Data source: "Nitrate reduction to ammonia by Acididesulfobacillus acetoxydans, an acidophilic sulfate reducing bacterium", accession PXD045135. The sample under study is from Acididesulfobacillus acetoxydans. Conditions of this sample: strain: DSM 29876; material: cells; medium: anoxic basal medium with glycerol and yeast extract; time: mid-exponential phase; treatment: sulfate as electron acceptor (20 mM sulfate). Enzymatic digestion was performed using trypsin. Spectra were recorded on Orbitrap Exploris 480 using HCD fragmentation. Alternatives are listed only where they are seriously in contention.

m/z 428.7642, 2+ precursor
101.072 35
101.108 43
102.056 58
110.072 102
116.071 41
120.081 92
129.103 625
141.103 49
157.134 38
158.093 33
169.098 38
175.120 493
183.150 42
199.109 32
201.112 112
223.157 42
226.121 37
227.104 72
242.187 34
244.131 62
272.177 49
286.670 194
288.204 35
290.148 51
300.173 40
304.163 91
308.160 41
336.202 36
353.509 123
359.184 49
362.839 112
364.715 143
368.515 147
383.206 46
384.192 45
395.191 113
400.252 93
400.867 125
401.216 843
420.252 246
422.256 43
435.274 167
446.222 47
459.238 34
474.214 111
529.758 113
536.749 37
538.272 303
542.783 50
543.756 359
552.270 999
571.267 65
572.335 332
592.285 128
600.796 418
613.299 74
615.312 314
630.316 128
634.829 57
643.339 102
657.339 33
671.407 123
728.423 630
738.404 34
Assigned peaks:
* 101.108 = a1
* 110.072 = Imm-H
* 120.081 = Imm-F
* 158.093 = y1-NH3
* 169.098 = b2-NH3
* 175.120 = y1
* 286.670 = y4 2+
* 288.204 = y2
* 336.202 = y5 2+
* 364.715 = y6 2+
* 420.252 = precursor-NH3 2+
* 422.256 = b4
* 435.274 = y3
* 572.335 = y4
* 671.407 = y5
* 728.423 = y6
First choice: KGVHFIR
Estimated confidence: almost certain, 99%
Other possibilities: none found
Mods: none | Chemical formula: C40H65N13O8 | Error: +6.9 ppm | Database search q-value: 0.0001 | Source protein: Dihydroprymidine dehydrogenase domain II, 4Fe-4S cluster (DEACI_4127, A0A8S0WRH5) | Measured neutral mass: 855.514 Da